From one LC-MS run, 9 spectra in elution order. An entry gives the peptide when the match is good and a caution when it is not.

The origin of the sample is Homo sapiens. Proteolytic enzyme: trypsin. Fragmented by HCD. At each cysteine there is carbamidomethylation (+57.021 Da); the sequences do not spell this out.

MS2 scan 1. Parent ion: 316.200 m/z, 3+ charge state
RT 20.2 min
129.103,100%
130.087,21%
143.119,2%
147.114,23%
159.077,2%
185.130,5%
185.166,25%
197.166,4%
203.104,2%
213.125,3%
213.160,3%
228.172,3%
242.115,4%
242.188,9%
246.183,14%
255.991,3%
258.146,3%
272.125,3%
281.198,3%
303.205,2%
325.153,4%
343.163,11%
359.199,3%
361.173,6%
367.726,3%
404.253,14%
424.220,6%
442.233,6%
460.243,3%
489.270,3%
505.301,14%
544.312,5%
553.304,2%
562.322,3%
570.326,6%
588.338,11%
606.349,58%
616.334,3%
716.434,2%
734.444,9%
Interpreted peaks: 147.114 is y1 +K; 246.183 is y2 +V; 404.253 is y4 +SA; 505.301 is y5 +T; 606.349 is y6 +T; 734.444 is y7 +K; 367.726 is y7++; 213.160 is b2 +VI; 129.103 is y1-H2O; 130.087 is y1-NH3; 228.172 is y2-H2O; 588.338 is y6-H2O; 716.434 is y7-H2O; 185.166 is a2; 159.077 is SA internal; 203.104 is TT internal; 242.188 is IK internal; 258.146 is SAV internal; 361.173 is TTSA internal
Possible peptides: {"VIKTTSAVK": "very likely"}
Share of listed intensity explained: 79%
Bond coverage: 6 of 8
Organism: Homo sapiens
Measured neutral mass: 945.578 Da
Order taken from the database: V1-I2, S6-A7

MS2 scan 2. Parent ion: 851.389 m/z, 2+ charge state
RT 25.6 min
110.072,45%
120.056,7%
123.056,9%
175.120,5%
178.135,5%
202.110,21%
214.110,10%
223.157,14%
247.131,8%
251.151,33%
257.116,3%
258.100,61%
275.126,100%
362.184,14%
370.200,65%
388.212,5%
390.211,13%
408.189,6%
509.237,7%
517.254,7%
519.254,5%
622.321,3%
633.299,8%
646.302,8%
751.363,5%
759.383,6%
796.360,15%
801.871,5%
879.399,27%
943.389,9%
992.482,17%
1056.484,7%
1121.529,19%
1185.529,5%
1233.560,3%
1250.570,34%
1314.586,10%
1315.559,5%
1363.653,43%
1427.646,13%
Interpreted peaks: 175.120 is y1 +R; 390.211 is y3 +NT; 519.254 is y4 +E; 633.299 is y5 +N; 796.360 is y6 +Y; 1056.484 is y8 +IM(ox); 1185.529 is y9 +E; 1427.646 is y11 +LE; 275.126 is b2 +HH; 388.212 is b3 +L; 517.254 is b4 +E; 646.302 is b5 +E; 759.383 is b6 +I; 879.399 is y7-CH4SO; 992.482 is y8-CH4SO; 1121.529 is y9-CH4SO; 1250.570 is y10-CH4SO; 1363.653 is y11-CH4SO; 257.116 is b2-H2O; 370.200 is b3-H2O; 247.131 is a2; 223.157 is HL-CO internal; 251.151 is HL internal; 509.237 is HLEE internal; 110.072 is Imm-H
Possible peptides: {"HHLEEIM(ox)YNENTR": "near certain"}
Share of listed intensity explained: 75%
Bond coverage: 10 of 12
Organism: Homo sapiens
Measured neutral mass: 1700.763 Da
Order taken from the database: N11-T12

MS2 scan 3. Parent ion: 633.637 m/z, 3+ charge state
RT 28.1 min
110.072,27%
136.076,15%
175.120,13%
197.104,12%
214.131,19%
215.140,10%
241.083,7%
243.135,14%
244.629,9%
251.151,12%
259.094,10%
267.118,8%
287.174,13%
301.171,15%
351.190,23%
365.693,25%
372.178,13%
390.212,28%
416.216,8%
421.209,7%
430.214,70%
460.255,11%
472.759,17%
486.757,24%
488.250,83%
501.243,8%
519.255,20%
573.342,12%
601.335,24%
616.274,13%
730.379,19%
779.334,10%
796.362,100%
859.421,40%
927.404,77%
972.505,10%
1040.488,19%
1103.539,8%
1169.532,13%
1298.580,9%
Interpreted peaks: 175.120 is y1 +R; 390.212 is y3 +NT; 519.255 is y4 +E; 796.362 is y6 +YN; 927.404 is y7 +M; 1040.488 is y8 +I; 1169.532 is y9 +E; 1298.580 is y10 +E; 214.131 is b2 +GR; 351.190 is b3 +H; 488.250 is b4 +H; 244.629 is b4++; 601.335 is b5 +L; 301.171 is b5++; 730.379 is b6 +E; 365.693 is b6++; 859.421 is b7 +E; 430.214 is b7++; 972.505 is b8 +I; 486.757 is b8++; 1103.539 is b9 +M; 501.243 is y4-H2O; 616.274 is y5-NH3; 779.334 is y6-NH3; 197.104 is b2-NH3; 421.209 is b7-H2O++; 460.255 is a4; 573.342 is a5; 215.140 is LE-CO internal; 241.083 is EE-H2O internal; 243.135 is LE internal; 251.151 is HL internal; 259.094 is EE internal; 372.178 is LEE internal; 110.072 is Imm-H; 136.076 is Imm-Y
Possible peptides: {"GRHHLEEIMYNENTR": "near certain"}
Share of listed intensity explained: 95%
Bond coverage: 11 of 14
Organism: Homo sapiens
Measured neutral mass: 1897.889 Da
Order taken from the database: G1-R2, Y10-N11, N13-T14

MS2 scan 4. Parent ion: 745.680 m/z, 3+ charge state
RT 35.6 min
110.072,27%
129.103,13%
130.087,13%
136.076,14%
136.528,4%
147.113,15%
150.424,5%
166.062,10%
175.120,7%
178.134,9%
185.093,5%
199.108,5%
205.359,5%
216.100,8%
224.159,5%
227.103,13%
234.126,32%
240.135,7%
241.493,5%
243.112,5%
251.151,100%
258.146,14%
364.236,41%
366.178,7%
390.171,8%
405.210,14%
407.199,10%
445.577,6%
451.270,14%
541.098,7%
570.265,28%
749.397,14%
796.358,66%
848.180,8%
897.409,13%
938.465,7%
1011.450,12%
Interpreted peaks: 147.113 is y1 +K; 407.199 is y3 +ME; 570.265 is y4 +Y; 796.358 is y6 +PE; 897.409 is y7 +T; 1011.450 is y8 +N; 251.151 is b2 +LH; 364.236 is b3 +I; 451.270 is b4 +S; 749.397 is b7 +PSN; 129.103 is y1-H2O; 130.087 is y1-NH3; 258.146 is y2-H2O; 390.171 is y3-NH3; 185.093 is SP internal; 199.108 is TP internal; 216.100 is TN internal; 227.103 is PE internal; 243.112 is NQ internal; 110.072 is Imm-H; 136.076 is Imm-Y
Possible peptides: {"LHISPSNMTNQNTPEYMEK picked at isotope +1": "toss-up", "LHISPSNMTN(deam)QNTPEYMEK": "long shot", "LHISPSNMTNQ(deam)NTPEYMEK": "long shot"}
Organism: Homo sapiens
Measured neutral mass: 2234.018 Da (M+1 peak)

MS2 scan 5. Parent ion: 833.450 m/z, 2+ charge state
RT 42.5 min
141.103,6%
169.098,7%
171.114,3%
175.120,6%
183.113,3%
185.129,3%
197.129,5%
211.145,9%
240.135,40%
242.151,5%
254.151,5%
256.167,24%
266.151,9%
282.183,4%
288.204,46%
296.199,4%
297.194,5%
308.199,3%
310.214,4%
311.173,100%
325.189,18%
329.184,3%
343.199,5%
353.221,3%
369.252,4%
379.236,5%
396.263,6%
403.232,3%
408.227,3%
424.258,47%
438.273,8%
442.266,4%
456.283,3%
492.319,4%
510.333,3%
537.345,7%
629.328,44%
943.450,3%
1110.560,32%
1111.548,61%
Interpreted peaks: 175.120 is y1 +R; 288.204 is y2 +L; 403.232 is y3 +D; 629.328 is y5 +PE; 943.450 is y8 +AQN(deam); 1111.548 is y10 +PA; 256.167 is b3 +AAI; 369.252 is b4 +L; 456.283 is b5 +S; 438.273 is b5-H2O; 537.345 is b6-H2O; 240.135 is PAA internal
Possible peptides: {"AAILSVPAAQN(deam)PEDLR": "likely", "AAILSVPAAQ(deam)NPEDLR": "long shot"}
Organism: Homo sapiens
Measured neutral mass: 1664.885 Da

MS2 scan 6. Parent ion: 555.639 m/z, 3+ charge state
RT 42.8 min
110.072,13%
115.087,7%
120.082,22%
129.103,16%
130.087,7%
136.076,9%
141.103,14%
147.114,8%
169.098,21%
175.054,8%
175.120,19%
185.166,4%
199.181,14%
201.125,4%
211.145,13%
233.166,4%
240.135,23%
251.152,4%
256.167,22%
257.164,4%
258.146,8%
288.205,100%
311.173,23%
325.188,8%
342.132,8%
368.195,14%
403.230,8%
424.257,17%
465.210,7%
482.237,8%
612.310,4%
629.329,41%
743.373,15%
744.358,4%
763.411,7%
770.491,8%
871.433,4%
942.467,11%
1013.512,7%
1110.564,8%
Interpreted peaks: 175.120 is y1 +R; 288.205 is y2 +L; 403.230 is y3 +D; 629.329 is y5 +PE; 743.373 is y6 +N; 871.433 is y7 +Q; 942.467 is y8 +A; 1013.512 is y9 +A; 1110.564 is y10 +P; 256.167 is b3 +AAI; 115.087 is a2; 141.103 is PA-CO internal; 169.098 is PA internal; 201.125 is LS internal; 240.135 is PAA internal; 342.132 is PED internal; 368.195 is PAAQ internal; 482.237 is PAAQN internal
Possible peptides: {"AAILSVPAAQNPEDLR": "near certain"}
Share of listed intensity explained: 61%
Bond coverage: 10 of 15
Organism: Homo sapiens
Measured neutral mass: 1663.895 Da
Order taken from the database: A1-I3, L4-V6, P12-E13

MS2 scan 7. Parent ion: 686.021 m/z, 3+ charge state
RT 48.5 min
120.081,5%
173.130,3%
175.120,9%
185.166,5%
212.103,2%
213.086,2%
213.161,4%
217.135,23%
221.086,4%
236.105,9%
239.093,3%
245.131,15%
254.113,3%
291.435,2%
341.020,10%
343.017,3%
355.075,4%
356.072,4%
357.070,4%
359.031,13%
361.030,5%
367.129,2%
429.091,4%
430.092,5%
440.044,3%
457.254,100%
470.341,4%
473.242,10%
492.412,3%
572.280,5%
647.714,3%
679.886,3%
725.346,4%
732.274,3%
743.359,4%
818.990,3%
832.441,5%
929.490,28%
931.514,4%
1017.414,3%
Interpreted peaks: 175.120 is y1 +R; 457.254 is y4 +PNA; 572.280 is y5 +D; 832.441 is y7 +FL; 929.490 is y8 +P; 213.161 is b2 +LV; 743.359 is b7; 725.346 is b7-H2O; 185.166 is a2; 212.103 is PN internal; 217.135 is PF-CO internal; 245.131 is PF internal; 473.242 is PFLD internal; 120.081 is Imm-F
Possible peptides: {"LVQN(deam)GTEPSSLPFLDPNAR": "likely", "LVQ(deam)NGTEPSSLPFLDPNAR": "long shot"}
Organism: Homo sapiens
Measured neutral mass: 2055.041 Da

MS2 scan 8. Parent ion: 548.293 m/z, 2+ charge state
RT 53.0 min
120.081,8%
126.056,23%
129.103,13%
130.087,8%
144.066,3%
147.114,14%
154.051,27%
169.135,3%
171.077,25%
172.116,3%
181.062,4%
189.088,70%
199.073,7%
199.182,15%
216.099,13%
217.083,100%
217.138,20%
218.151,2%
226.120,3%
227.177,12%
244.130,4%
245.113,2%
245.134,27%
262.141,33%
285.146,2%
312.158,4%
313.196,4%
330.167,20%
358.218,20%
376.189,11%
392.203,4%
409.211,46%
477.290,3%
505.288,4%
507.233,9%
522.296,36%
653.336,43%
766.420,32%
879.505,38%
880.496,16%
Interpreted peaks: 147.114 is y1 +K; 262.141 is y2 +D; 409.211 is y3 +F; 522.296 is y4 +L; 653.336 is y5 +M; 766.420 is y6 +L; 879.505 is y7 +L; 217.083 is b2 +SQ(deam); 330.167 is b3 +L; 129.103 is y1-H2O; 130.087 is y1-NH3; 244.130 is y2-H2O; 245.113 is y2-NH3; 199.073 is b2-H2O; 312.158 is b3-H2O; 189.088 is a2; 199.182 is LL-CO internal; 217.138 is LM-CO internal; 227.177 is LL internal; 245.134 is LM internal; 358.218 is LLM internal; 376.189 is LFD internal; 392.203 is MLF internal; 505.288 is LMLF internal; 507.233 is MLFD internal; 120.081 is Imm-F
Possible peptides: {"SQ(deam)LLMLFDK": "near certain"}
Share of listed intensity explained: 82%
Bond coverage: 7 of 8
Organism: Homo sapiens
Measured neutral mass: 1094.571 Da
Order taken from the database: S1-Q2

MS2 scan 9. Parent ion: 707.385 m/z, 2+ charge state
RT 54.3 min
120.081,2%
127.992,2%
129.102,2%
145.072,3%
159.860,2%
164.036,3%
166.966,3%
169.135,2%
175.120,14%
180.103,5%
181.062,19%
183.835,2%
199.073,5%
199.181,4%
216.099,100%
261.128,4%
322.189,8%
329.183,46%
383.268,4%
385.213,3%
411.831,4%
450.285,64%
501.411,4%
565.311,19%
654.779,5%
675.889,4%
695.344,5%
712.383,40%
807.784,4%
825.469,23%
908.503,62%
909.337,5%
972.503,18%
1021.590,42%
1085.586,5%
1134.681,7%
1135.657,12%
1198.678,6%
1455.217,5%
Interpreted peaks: 175.120 is y1 +R; 322.189 is y2 +F; 450.285 is y3 +K; 565.311 is y4 +D; 712.383 is y5 +F; 825.469 is y6 +L; 972.503 is y7 +M(ox); 1085.586 is y8 +L; 1198.678 is y9 +L; 216.099 is b2 +SQ; 329.183 is b3 +L; 908.503 is y7-CH4SO; 1021.590 is y8-CH4SO; 1134.681 is y9-CH4SO; 199.073 is b2-NH3; 261.128 is LM(ox) internal; 120.081 is Imm-F
Possible peptides: {"SQLLM(ox)LFDKFR": "near certain"}
Share of listed intensity explained: 82%
Bond coverage: 9 of 10
Organism: Homo sapiens
Measured neutral mass: 1412.755 Da
Order taken from the database: S1-Q2